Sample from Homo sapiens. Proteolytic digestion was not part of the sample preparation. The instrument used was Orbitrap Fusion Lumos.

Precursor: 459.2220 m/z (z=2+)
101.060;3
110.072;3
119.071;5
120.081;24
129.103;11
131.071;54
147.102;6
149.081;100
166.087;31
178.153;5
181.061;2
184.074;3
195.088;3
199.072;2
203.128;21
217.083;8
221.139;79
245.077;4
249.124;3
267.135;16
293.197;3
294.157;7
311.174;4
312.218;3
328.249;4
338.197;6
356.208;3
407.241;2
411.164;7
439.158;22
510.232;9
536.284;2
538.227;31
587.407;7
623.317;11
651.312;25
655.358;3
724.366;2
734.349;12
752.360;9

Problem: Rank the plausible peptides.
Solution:
* DEGHVLTF (prob. 99%)

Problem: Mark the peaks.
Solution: 166.087 is y1 | 267.135 is y2 | 245.077 is b2 | 439.158 is b4 | 538.227 is b5 | 651.312 is b6 | 752.360 is b7 | 249.124 is y2-H2O | 655.358 is y6-H2O | 734.349 is b7-H2O | 217.083 is a2 | 411.164 is a4 | 510.232 is a5 | 623.317 is a6 | 724.366 is a7 | 294.157 is internal-GHV | 407.241 is internal-GHVL | 110.072 is Imm-H | 120.081 is Imm-F

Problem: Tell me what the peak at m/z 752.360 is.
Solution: Ion: b7. m/z: 752.360. Corresponds to the first 7 residues (DEGHVLT), charge 1+.